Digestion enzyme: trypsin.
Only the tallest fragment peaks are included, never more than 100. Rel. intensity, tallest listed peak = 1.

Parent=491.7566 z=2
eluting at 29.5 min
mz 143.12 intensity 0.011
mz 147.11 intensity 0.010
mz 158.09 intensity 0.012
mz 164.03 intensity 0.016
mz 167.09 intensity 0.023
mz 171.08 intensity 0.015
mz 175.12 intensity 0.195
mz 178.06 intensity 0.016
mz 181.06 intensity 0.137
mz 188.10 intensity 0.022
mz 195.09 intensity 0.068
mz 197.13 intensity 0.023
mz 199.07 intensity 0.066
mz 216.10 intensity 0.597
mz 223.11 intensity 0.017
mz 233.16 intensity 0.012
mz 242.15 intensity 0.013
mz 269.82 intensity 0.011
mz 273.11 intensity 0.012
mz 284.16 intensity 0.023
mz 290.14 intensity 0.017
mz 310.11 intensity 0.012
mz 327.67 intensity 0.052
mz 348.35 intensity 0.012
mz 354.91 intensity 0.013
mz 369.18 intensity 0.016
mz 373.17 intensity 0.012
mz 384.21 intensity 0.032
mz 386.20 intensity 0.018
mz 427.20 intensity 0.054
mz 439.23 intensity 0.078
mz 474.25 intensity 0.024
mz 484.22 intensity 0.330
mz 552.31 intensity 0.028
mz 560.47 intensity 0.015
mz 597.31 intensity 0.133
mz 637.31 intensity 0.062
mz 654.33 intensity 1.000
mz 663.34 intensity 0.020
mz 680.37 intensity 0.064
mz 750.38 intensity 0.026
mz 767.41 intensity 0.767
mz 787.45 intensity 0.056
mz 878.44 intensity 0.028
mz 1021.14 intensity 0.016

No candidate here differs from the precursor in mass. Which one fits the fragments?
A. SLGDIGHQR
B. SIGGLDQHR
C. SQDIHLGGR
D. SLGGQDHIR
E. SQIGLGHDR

The answer is E. How many b and y ions does each candidate match? 2 for A, 1 for B, 4 for C, 1 for D and 11 for E.

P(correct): 99%
Peak labels:
- 158.09: y1-NH3
- 167.09: int. GH-CO
- 175.12: y1
- 188.10: a2
- 195.09: int. GH
- 199.07: b2-NH3
- 216.10: b2
- 242.15: int. QI
- 290.14: y2
- 310.11: int. GHD
- 327.67: y6 2+
- 369.18: b4-NH3
- 384.21: y7 2+
- 386.20: b4
- 427.20: y3
- 439.23: y8-H2O 2+
- 484.22: y4
- 597.31: y5
- 637.31: y6-NH3
- 654.33: y6
- 750.38: y7-NH3
- 767.41: y7
- 878.44: y8-NH3